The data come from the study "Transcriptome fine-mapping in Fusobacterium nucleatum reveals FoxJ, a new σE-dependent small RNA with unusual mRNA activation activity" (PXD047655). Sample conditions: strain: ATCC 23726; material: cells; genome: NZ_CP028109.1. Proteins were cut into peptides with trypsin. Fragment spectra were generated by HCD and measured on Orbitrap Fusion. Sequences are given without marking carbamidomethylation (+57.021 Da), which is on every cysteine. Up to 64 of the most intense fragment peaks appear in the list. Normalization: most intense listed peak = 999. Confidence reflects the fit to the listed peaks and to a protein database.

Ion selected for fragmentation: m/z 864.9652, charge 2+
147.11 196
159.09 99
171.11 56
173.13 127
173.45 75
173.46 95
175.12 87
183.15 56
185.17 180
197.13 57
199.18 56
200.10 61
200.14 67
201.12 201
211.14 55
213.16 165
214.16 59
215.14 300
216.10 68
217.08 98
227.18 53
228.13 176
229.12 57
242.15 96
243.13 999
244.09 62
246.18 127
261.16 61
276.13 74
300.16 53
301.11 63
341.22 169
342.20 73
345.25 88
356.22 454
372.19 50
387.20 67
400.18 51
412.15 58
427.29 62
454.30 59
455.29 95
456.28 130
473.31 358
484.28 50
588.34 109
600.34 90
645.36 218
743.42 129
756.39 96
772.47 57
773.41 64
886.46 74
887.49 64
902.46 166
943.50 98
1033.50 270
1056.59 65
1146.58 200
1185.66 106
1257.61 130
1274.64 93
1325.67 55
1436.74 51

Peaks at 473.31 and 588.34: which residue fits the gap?
The residue mass of aspartate (D) is 115.03, which matches the gap of 115.03.

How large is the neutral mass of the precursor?
1727.916 Da; that is (m/z − 1.00728) times 2.

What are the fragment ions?
y1	147.11
y2	246.18
y3	345.25
y4	473.31
y5	588.34
y6	645.36
y7	773.41
y8	902.46
y9	1033.50
y10	1146.58
y11	1274.64
b2	243.13
b3	356.22
y4-NH3	456.28
y7-NH3	756.39
y11-NH3	1257.61
a2	215.14
internal LV-CO	185.17
internal VQ-CO	200.14
internal LV	213.16
internal QL-CO	214.16
internal DQ-CO	216.10
internal VQ	228.13
internal QL	242.15
internal DQ	244.09
internal QGD	301.11
internal LVQ	341.22
internal ELV	342.20
internal GDQV	400.18
internal LVQL	454.30

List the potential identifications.
LELVQLMEQGDQVVK
Est. probability: 99%

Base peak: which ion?
Ion b2 is the peak at m/z 243.13: the first 2 residues (LE), charge 1+.

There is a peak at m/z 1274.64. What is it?
m/z: 1274.64 | Ion: y11 | Description: the last 11 residues (QLMEQGDQVVK), charge 1+

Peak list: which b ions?
b2 and b3.